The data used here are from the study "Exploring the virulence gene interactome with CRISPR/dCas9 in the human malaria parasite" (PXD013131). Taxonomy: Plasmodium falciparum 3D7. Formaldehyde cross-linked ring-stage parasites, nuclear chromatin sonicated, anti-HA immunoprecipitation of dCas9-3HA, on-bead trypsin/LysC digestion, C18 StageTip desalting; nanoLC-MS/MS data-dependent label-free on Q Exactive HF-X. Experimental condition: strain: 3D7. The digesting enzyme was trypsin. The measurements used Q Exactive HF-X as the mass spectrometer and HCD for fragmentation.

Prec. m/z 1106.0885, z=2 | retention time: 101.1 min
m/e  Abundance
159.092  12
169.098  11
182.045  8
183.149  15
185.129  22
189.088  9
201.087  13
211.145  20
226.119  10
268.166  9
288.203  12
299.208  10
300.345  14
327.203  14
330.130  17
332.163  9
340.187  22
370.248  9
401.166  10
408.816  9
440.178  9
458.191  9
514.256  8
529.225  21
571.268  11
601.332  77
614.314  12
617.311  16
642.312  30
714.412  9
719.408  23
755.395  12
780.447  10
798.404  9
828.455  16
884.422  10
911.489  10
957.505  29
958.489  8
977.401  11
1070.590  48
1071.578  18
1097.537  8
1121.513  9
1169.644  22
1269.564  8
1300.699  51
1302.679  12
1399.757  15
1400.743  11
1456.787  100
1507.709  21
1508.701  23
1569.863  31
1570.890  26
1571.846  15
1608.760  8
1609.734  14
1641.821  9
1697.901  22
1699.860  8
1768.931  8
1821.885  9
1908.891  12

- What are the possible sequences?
  IAEEAGAIGVMVLENIPSELR
Confidence: 0.99

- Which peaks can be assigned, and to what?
  * 288.20 = y2
* 601.33 = y5
* 714.41 = y6
* 828.46 = y7
* 957.51 = y8
* 1070.59 = y9
* 1169.64 = y10
* 1300.70 = y11
* 1399.76 = y12
* 1456.79 = y13
* 1569.86 = y14
* 1697.90 = y16
* 1768.93 = y17
* 185.13 = b2
* 514.26 = b5
* 571.27 = b6
* 642.31 = b7
* 755.40 = b8
* 911.49 = b10
* 614.31 = a7
* 183.15 = int(IP-28)
* 201.09 = int(AE)
* 211.15 = int(IP)
* 330.13 = int(AEE)
* 401.17 = int(AEEA)

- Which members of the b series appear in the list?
  b2, b5, b6, b7, b8 and b10.

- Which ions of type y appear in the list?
  y2, y5, y6, y7, y8, y9, y10, y11, y12, y13, y14, y16 and y17.